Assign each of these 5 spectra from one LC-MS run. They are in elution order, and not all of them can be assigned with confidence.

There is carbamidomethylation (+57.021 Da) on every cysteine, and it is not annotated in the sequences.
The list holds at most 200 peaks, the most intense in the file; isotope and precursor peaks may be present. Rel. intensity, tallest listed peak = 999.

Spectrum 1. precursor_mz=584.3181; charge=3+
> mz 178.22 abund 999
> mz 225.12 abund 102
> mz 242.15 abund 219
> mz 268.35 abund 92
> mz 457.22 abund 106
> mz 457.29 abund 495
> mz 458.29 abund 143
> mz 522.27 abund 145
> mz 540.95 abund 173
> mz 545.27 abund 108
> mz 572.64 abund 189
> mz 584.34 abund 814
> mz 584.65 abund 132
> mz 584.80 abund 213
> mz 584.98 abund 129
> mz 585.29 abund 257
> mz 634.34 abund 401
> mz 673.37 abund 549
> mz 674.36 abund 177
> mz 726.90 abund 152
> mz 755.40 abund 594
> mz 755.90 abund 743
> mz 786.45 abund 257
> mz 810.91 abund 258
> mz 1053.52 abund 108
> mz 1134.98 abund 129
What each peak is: 457.29 y4; 673.37 y6 +TD; 786.45 y7 +I; 634.34 y11++; 755.40 y12++ +K(+114.04); 242.15 b2 +LQ; 810.91 y13-NH3++; 225.12 b2-NH3; 458.29 y4 isotope; 755.90 y12++ isotope
Interpretation: LQK(+114.04)VMNHITDGPRK - 90%
Source protein: E3 ubiquitin-protein ligase RNF213 (RNF213, Q63HN8)
Protein positions: 507-520
Observed mass: 1749.932 Da

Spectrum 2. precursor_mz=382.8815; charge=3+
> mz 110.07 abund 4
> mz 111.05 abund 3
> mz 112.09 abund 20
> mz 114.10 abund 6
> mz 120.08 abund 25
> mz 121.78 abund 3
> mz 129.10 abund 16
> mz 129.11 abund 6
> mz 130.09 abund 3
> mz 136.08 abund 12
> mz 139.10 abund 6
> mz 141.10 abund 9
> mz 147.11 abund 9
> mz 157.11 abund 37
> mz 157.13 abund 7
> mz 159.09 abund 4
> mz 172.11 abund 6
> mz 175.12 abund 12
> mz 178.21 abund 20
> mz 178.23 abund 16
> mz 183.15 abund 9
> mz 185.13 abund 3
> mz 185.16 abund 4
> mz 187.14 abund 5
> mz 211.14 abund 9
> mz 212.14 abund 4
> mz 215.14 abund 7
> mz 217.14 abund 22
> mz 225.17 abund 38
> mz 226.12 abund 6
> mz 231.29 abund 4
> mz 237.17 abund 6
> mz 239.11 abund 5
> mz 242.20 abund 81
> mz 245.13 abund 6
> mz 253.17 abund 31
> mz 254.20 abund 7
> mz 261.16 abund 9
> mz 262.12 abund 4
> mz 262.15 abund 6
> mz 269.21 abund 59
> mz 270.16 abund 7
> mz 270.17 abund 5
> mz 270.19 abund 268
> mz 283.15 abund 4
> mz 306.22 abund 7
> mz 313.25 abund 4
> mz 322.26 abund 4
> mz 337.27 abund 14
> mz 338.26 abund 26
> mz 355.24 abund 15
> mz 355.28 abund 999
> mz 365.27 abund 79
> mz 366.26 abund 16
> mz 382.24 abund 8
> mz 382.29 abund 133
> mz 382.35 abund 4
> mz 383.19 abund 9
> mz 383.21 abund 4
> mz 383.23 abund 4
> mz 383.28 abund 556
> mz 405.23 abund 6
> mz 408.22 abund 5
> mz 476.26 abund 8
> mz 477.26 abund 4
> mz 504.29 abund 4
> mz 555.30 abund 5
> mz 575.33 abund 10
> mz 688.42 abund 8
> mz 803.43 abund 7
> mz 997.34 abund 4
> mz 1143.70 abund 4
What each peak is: 175.12 y1 +R; 262.15 y2 +S; 504.29 y3 +K(+114.04); 575.33 y4 +A; 688.42 y5 +L; 803.43 y6 +D; 245.13 b2 +ML; 157.11 y1-H2O; 217.14 a2; 112.09 immonium R-NH3; 129.11 immonium R
Interpretation: MLVDLAK(+114.04)SR - 60%
Observed mass: 1145.623 Da

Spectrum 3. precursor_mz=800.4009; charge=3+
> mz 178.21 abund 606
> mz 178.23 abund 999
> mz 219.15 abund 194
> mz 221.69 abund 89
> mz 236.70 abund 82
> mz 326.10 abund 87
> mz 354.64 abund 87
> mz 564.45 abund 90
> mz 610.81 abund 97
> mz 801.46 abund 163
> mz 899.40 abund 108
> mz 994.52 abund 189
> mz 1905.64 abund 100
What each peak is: 994.52 y8; 610.81 y10++ +PE; 899.40 y15++; 219.15 a2
Interpretation: FVLK(+114.04)NYGENPEAYNEELKK - 60%
Observed mass: 2398.181 Da

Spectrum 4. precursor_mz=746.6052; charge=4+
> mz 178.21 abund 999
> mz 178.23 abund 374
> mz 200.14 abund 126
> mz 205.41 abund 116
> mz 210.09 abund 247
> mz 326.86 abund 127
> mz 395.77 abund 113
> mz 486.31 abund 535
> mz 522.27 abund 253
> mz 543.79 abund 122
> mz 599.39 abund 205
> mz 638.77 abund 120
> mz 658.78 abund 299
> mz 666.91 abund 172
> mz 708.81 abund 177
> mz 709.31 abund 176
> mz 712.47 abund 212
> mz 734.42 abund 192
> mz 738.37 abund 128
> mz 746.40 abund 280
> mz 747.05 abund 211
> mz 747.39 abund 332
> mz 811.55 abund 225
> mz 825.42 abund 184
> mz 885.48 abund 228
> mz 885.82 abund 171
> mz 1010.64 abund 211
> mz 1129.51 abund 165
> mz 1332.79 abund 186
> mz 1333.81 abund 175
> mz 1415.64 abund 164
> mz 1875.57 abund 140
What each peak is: 825.42 y7; 658.78 y12++; 1415.64 y13 +V; 1129.51 b9; 522.27 y4-H2O; 738.37 b5-NH3
Interpretation: HLK(+114.04)DFAMDGLVNIVGGCCGSTPDHIR - 60%
Observed mass: 2982.392 Da

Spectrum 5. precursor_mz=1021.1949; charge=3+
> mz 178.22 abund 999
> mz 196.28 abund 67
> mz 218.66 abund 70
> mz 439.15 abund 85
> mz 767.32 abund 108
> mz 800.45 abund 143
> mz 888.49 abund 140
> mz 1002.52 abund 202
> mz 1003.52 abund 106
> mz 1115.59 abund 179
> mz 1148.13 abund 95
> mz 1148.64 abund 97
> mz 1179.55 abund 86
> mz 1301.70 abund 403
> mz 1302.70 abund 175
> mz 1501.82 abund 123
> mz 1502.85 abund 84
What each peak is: 800.45 y8; 1002.52 y10 +DS; 1115.59 y11 +I; 1301.70 y13 +SV; 1501.82 y15 +SI; 1148.13 y21++; 439.15 b3 +FMC; 767.32 b6 +SQL; 1003.52 y10 isotope; 1148.64 y21++ isotope; 1302.70 y13 isotope
Interpretation: FMCSQLPNQVLK(+114.04)SISVIDSPGILSGEK - 90%
Source protein: EH domain-containing protein 4 (EHD4, Q9H223)
Protein positions: 139-165
Observed mass: 3060.563 Da

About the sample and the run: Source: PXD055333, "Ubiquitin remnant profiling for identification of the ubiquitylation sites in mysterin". The sample was taken from Homo sapiens. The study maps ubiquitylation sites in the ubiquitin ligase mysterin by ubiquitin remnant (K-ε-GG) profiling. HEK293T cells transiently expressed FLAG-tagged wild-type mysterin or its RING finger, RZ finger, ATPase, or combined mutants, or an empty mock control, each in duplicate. Conditions of this sample: strain: HEK293T; material: cells; genotype: mysterin RZ finger mutant (H4509A) overexpression; extract: K-ε-GG ubiquitin remnant peptide enrichment. Enzyme used for proteolysis: trypsin. Precursors were fragmented using HCD; instrument: Orbitrap Fusion Lumos.